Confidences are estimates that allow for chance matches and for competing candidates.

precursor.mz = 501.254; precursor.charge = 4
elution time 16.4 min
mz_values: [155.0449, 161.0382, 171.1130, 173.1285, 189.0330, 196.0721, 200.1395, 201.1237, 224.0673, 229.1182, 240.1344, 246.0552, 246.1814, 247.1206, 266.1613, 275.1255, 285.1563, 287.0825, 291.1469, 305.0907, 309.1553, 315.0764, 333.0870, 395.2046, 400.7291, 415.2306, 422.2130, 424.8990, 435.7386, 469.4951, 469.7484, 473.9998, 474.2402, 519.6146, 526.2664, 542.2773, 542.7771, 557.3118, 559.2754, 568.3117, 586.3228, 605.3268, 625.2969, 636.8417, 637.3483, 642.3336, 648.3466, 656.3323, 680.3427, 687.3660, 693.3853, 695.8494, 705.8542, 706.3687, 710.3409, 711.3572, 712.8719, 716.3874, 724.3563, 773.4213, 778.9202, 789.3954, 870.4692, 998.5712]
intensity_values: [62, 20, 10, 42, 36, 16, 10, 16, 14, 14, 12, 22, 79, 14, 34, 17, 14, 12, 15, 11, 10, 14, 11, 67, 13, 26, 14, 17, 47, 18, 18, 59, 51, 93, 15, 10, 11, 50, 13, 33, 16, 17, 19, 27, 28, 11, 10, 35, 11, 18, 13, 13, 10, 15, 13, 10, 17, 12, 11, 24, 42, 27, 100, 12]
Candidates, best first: {"(fo)-C(cam)GSLGNIHHKPGGGQVEVK": "60%", "C(cam)GS(fo)LGNIHHKPGGGQVEVK": "20%"}
Same sequence; the site is what is uncertain.
Neutral mass: 2000.987 Da
Fragment ions (best match):
- a1+, 161.0382
- int(LG), 171.1130
- int(SL-CO), 173.1285
- b1+, 189.0330
- int(SL), 201.1237
- int(VE), 229.1182
- b2+, 246.0552
- y2+, 246.1814
- int(HK), 266.1613
- int(HH), 275.1255
- int(LGN), 285.1563
- a3+, 305.0907
- b3-H2O+, 315.0764
- b3+, 333.0870
- int(GNIH), 422.2130
- y12+++, 424.8990
- y9++, 435.7386
- y15+++, 519.6146
- y16+++, 557.3118
- y11++, 568.3117
- y17+++, 586.3228
- y18+++, 605.3268
- y12++, 636.8417
- y12++ isotope, 637.3483
- y13++, 693.3853
- y7+, 716.3874
- y8+, 773.4213
- y15++, 778.9202
- y9+, 870.4692
- y10+, 998.5712

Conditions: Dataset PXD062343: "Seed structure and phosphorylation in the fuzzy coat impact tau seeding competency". Organism: Homo sapiens. Experimental condition: treatment: SAPK4 (MAPK13) kinase. Digestion protease: trypsin. Instrument: Orbitrap Exploris 480; fragmentation: HCD.